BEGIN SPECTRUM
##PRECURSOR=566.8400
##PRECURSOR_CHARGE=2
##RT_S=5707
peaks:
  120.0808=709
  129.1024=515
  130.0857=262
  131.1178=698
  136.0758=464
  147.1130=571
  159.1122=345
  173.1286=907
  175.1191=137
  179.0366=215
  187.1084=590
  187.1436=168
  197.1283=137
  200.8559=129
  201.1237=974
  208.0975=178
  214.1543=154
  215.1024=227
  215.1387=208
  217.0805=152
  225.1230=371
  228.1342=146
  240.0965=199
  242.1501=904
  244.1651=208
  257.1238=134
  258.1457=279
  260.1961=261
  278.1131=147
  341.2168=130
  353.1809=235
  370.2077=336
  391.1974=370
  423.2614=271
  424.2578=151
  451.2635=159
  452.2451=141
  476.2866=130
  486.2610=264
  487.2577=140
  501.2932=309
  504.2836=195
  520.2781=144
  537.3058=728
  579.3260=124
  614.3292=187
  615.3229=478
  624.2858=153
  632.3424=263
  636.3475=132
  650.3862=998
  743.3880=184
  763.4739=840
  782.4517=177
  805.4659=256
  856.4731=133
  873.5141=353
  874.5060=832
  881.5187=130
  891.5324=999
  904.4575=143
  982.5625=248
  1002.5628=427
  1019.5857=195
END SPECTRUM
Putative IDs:
  IQQILNYIK, 0.99
PTMs: none; Chemical formula: C53H89N13O14; Precursor mass error: +0.2 ppm; Backbone bonds with an ion: 8 of 8; Protein: Histone deacetylase 8 (HDAC8, Q9BY41); Species: Homo sapiens; Neutral mass: 1131.665 Da; Stretches of unproven order: none
Fragment assignments: y1 (147.1130), y2 (260.1961), y3 (423.2614), y4 (537.3058), y5 (650.3862), y6 (763.4739), y7 (891.5324), y8 (1019.5857), b2 (242.1501), b3 (370.2077), y1-H2O (129.1024), y1-NH3 (130.0857), y4-NH3 (520.2781), y7-NH3 (874.5060), y8-NH3 (1002.5628), b2-NH3 (225.1230), b3-NH3 (353.1809), a2 (214.1543), internal LN (228.1342), internal QQ (257.1238), internal NY (278.1131), internal ILN (341.2168), internal LNY (391.1974), internal ILNY (504.2836), Imm-Y (136.0758)

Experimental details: Sample organism: Homo sapiens. Sample details: strain: HEK293T; material: cells; genotype: 3x-FLAG-viperin overexpression; treatment: anti-FLAG pull-down; extract: anti-FLAG immunoprecipitation. Digestion of the proteins employed trypsin. Run on Orbitrap Fusion, fragmented with HCD.